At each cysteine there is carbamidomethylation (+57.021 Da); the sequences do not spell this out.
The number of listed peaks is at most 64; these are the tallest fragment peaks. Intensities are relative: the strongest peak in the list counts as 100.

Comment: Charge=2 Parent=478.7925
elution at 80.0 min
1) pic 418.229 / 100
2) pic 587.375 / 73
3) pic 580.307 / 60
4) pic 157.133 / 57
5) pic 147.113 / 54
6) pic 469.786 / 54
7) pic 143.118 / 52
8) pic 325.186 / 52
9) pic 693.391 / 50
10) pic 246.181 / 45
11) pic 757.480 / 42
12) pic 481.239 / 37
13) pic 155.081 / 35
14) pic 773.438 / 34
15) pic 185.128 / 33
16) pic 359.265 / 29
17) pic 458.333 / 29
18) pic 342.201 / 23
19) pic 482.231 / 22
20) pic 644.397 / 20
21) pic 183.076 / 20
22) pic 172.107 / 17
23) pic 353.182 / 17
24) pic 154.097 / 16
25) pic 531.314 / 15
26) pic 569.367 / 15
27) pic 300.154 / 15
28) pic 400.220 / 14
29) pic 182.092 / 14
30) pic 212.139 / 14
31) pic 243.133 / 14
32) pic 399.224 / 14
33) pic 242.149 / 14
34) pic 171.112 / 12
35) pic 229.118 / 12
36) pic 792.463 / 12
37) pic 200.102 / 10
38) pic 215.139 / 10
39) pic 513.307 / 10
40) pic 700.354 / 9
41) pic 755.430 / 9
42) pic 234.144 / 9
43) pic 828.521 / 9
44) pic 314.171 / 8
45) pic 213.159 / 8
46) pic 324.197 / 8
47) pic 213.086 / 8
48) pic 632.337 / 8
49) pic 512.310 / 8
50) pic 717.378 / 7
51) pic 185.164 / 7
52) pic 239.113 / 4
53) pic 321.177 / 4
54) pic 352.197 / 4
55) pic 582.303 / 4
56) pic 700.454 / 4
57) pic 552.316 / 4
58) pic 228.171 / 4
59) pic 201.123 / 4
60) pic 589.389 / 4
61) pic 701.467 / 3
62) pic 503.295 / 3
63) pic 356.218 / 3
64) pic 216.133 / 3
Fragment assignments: 147.113 y1; 246.181 y2; 359.265 y3; 458.333 y4; 587.375 y5; 700.454 y6; 757.480 y7; 828.521 y8; 200.102 b2; 228.171 y2-H2O; 569.367 y5-H2O; 182.092 b2-H2O; 183.076 b2-NH3; 239.113 b3-H2O; 352.197 b4-H2O; 353.182 b4-NH3; 481.239 b5-H2O; 580.307 b6-H2O; 693.391 b7-H2O; 792.463 b8-H2O; 172.107 a2; 469.786 precursor-H2O++; 143.118 internal GI-CO; 171.112 internal GI; 185.164 internal VL-CO; 201.123 internal EV-CO; 213.159 internal VL; 215.139 internal IE-CO; 229.118 internal EV; 242.149 internal AGI; 243.133 internal IE; 300.154 internal GIE; 342.201 internal IEV; 399.224 internal GIEV
Best match: QAGIEVLVK 0.99
Monoisotopic mass: 955.5702 Da; Share of listed intensity explained: 60%; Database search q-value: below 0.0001; Order not fixed by the main ion series: none
Probably mixed in: ALEIIPSSK/2 at m/z 479.28, with 185.128 b2; 234.144 y2; 314.171 b3; 321.177 y3; 418.229 y4; 531.314 y5; 644.397 y6; 773.438 y7

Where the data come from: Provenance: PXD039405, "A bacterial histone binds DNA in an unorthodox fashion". Recorded for this sample: organism: Bdellovibrio bacteriovorus; material: cells; extract: whole cell extract; method: Q Exactive, HCD, 120 min gradient. Digested with trypsin. Method used for fragmentation: HCD.